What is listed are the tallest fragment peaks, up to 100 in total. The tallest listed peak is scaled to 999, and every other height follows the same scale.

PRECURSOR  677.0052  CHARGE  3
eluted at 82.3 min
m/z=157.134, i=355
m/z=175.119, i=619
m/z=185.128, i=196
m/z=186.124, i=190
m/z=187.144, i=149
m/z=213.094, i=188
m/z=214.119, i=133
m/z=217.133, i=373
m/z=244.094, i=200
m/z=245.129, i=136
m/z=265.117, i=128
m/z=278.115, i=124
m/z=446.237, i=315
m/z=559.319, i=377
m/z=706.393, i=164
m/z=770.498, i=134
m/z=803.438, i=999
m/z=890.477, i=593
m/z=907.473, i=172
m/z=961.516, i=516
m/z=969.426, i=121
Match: LANEYTYNVASPFLAAER (confidence 99%)
Mods: none
Calculated monoisotopic mass: 2027.9953 Da
Cleavages seen: 9 of 17
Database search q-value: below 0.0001
Assigned peaks:
ion	m/z
a2	157.13
y1	175.12
b2	185.13
internal NV-CO	186.12
internal NV	214.12
internal PF-CO	217.13
internal NE	244.09
internal PF	245.13
internal YT	265.12
internal YN	278.12
y4	446.24
y5	559.32
y6	706.39
y7	803.44
y8	890.48
y9	961.52
b8	969.43

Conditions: The sample material stems from Microbacterium sp. Recorded for this sample: strain: HG3. The proteins were cleaved with trypsin. The instrument in this experiment was Q Exactive HF.